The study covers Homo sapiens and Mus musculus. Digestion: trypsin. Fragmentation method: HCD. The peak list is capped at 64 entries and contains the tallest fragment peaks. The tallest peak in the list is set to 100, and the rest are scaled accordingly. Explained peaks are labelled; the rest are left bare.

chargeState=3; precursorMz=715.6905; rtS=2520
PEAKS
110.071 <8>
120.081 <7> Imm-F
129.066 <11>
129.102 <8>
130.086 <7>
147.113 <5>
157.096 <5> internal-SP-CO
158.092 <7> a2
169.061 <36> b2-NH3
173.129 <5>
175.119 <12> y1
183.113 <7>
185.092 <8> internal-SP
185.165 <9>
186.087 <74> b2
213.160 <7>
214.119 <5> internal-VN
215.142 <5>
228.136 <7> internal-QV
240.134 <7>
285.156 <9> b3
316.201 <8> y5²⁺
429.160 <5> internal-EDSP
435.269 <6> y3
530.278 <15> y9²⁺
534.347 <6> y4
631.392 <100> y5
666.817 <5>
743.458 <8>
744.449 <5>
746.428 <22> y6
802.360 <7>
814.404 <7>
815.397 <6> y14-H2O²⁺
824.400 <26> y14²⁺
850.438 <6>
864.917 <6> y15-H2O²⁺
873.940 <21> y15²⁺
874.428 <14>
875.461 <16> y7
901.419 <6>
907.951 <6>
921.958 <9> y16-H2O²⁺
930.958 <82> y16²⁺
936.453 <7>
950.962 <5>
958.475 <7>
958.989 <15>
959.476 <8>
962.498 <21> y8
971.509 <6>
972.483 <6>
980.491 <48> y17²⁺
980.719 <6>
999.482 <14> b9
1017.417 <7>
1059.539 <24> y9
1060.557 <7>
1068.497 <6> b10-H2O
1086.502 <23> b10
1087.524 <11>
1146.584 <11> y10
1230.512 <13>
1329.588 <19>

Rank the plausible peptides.
GQVNVTREDSPSEDPVFLR
Confidence: 99%

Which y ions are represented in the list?
y1, y3, y4, y5, y6, y7, y8, y9, y10, y14, y15, y16 and y17.